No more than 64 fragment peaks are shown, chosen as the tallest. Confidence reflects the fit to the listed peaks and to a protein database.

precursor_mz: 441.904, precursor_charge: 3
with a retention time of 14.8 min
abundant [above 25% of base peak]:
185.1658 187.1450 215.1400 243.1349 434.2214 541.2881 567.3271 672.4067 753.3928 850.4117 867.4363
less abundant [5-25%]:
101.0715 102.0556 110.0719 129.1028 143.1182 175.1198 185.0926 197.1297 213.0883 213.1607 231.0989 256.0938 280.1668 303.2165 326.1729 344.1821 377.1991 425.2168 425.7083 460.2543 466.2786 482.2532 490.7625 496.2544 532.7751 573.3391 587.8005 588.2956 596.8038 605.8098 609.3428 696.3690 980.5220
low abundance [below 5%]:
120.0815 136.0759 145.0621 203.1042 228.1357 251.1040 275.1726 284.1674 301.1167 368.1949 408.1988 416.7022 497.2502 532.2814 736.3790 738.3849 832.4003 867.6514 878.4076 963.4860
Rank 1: IETLNGETYKR (confidence 0.99)
Modifications: none; Elemental formula: C57H94N16O20; Calculated mass: 1322.6830 Da; Bonds covered: 10 of 10; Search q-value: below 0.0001; Source protein: Polyribonucleotide nucleotidyltransferase (pnp, A0A4V0YQN0); Residues: 371-381; Observed mass: 1322.690 Da; Order taken from the database: none
Marked peaks: 102.0556 is immonium E, 136.0759 is immonium Y, 175.1198 is y(1), 203.1042 is internal ET-CO, 213.0883 is internal ET-H2O, 215.1400 is a(2), 228.1357 is internal LN, 231.0989 is internal ET, 243.1349 is b(2), 284.1674 is y(4) 2+, 301.1167 is internal NGE, 303.2165 is y(2), 326.1729 is b(3)-H2O, 344.1821 is b(3), 368.1949 is y(6)-H2O 2+, 377.1991 is y(6) 2+, 425.2168 is y(7)-H2O 2+, 425.7083 is y(7)-NH3 2+, 434.2214 is y(7) 2+, 466.2786 is y(3), 482.2532 is y(8)-NH3 2+, 490.7625 is y(8) 2+, 532.2814 is y(9)-H2O 2+, 532.7751 is y(9)-NH3 2+, 541.2881 is y(9) 2+, 567.3271 is y(4), 596.8038 is y(10)-H2O 2+, 605.8098 is y(10) 2+, 696.3690 is y(5), 753.3928 is y(6), 850.4117 is y(7)-NH3, 867.4363 is y(7), 963.4860 is y(8)-NH3, 980.5220 is y(8)

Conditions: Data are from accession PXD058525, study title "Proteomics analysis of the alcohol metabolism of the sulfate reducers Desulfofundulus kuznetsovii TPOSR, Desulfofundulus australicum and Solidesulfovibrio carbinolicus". Sample conditions: material: cells; genotype: wild type; treatment: electron donor: methanol; dose: 20 mM; medium: sulfate basal medium with cobalt and vitamin B12; time: mid-exponential phase. Peptides were generated by digestion with trypsin. Recorded with HCD fragmentation (instrument: Orbitrap Exploris 480).